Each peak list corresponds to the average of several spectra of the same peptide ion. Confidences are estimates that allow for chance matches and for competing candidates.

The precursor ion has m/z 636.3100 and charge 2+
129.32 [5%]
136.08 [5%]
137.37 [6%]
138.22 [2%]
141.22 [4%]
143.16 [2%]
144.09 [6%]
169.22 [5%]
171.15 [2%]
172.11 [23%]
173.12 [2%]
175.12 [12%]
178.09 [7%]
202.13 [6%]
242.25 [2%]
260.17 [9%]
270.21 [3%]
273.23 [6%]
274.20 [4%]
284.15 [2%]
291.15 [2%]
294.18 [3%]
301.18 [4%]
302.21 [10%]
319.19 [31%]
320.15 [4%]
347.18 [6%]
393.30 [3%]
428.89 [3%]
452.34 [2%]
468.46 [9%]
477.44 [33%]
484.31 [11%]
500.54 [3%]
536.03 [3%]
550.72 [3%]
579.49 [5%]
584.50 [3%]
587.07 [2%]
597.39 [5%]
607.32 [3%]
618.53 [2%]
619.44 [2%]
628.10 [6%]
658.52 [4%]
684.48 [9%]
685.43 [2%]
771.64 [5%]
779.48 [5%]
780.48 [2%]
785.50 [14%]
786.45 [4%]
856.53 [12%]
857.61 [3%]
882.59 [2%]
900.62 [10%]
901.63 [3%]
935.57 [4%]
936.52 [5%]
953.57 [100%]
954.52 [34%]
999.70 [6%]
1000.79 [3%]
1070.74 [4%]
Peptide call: NGFPATSIHGDR - 99%
Mods: none
Elemental formula: C54H82N18O18
Calculated monoisotopic mass: 1270.6054 Da
Intensity explained: 70%
Assignments: 175.12 -> y_1; 347.18 -> y_3; 484.31 -> y_4; 597.39 -> y_5; 684.48 -> y_6; 785.50 -> y_7; 393.30 -> y_7^2; 856.53 -> y_8; 428.89 -> y_8^2; 953.57 -> y_9; 477.44 -> y_9^2; 172.11 -> b_2; 319.19 -> b_3; 273.23 -> y_2-NH3; 935.57 -> y_9-H2O; 936.52 -> y_9-NH3; 468.46 -> y_9-H2O^2; 301.18 -> b_3-H2O; 302.21 -> b_3-NH3; 144.09 -> a_2; 291.15 -> a_3; 685.43 -> y_6 M+1; 786.45 -> y_7 M+1; 857.61 -> y_8 M+1; 954.52 -> y_9 M+1

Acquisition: The sample derives from Zea mays. Acquired with HCD fragmentation. The fragment scans are low resolution (about ±0.5 m/z).